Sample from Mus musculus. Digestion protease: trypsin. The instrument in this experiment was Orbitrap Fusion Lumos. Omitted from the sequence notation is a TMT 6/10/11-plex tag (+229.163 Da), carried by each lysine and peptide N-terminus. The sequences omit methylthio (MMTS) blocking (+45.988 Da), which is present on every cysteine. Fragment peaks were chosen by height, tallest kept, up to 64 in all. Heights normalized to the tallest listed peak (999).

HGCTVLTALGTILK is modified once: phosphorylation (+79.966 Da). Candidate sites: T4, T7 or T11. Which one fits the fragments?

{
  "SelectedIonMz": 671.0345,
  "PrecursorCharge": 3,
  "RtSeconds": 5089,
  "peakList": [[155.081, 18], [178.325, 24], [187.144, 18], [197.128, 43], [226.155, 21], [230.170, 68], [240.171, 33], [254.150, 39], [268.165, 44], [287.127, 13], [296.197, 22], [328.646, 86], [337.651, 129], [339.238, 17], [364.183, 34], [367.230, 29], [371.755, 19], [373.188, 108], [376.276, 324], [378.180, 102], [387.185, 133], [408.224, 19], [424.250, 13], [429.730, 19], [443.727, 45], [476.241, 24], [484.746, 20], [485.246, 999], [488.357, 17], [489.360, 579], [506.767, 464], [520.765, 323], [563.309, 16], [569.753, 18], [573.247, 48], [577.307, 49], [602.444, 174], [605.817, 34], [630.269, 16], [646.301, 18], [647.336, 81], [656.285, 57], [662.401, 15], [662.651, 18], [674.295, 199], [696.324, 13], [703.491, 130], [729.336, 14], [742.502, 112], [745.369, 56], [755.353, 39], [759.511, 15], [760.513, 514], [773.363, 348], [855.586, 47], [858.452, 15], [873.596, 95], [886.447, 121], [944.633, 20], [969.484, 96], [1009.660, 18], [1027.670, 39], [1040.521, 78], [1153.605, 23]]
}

The signal assigned to b5++ at 387.185, b4 at 674.295 and b5 at 773.363 is compatible with T7 and not with T4. Ion(s) y4 at 703.491, y5 at 760.513 and y6 at 873.596: match for T7, no match for T11. Localized to T7: HGCTVLT(+79.97)ALGTILK.

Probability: 99%
Interpreted peaks:
cleaved tag: 230.170
b3++: 287.127
b4-H2O++: 328.646
b4++: 337.651
b1: 367.230
y5-H2O++: 371.755
y1: 376.276
b5-H2O++: 378.180
b5++: 387.185
b2: 424.250
b6++: 443.727
b7-H3PO4++: 485.246
y2: 489.360
b8-H3PO4++: 520.765
b8++: 569.753
b3: 573.247
b9-H3PO4++: 577.307
y3: 602.444
b10-H3PO4++: 605.817
a4: 646.301
b4-H2O: 656.285
b4: 674.295
b11-H2O++: 696.324
y4: 703.491
y5-H2O: 742.502
a5: 745.369
b5-H2O: 755.353
y5: 760.513
b5: 773.363
y6-H2O: 855.586
a6: 858.452
y6: 873.596
b6: 886.447
y7: 944.633
b7-H3PO4: 969.484
y8-H3PO4: 1027.670
b8-H3PO4: 1040.521
b9-H3PO4: 1153.605